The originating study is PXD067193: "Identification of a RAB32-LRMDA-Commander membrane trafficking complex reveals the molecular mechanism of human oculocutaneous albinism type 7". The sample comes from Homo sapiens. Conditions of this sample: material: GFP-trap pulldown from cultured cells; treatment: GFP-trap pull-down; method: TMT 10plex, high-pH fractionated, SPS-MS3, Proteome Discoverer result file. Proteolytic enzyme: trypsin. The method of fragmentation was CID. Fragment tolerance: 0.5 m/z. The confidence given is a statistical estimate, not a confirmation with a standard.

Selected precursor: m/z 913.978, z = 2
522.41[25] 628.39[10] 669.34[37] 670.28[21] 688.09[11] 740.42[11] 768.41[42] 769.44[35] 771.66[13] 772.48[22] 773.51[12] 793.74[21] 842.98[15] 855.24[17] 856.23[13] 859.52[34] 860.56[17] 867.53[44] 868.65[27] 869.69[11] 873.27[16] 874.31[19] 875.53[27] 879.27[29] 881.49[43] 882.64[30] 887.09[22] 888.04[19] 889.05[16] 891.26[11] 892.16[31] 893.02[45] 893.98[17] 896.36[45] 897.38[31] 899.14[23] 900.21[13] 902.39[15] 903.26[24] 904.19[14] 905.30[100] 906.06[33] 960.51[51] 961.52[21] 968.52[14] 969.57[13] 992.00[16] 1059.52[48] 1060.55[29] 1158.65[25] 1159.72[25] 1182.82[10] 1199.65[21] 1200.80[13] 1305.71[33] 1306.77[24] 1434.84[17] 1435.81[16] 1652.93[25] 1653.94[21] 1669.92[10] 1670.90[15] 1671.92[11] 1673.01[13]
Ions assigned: {"522.41": "b2", "628.39": "y6", "669.34": "b3", "670.28": "b3 13C", "740.42": "a4", "768.41": "b4", "772.48": "y8", "773.51": "y8 13C", "859.52": "y9", "860.56": "y9 13C", "867.53": "b5", "868.65": "b5 13C", "905.30": "prec-H2O++", "960.51": "y10", "961.52": "y10 13C", "968.52": "b6", "1059.52": "y11", "1060.55": "y11 13C", "1158.65": "y12", "1199.65": "b9", "1200.80": "b9 13C", "1305.71": "y13", "1306.77": "y13 13C", "1434.84": "y14", "1435.81": "y14 13C", "1652.93": "b14", "1653.94": "b14 13C"}
Interpretation: (+229.16)-YEFVVTSGSPVAADR (prob. 0.99)
Intensity explained: 50%
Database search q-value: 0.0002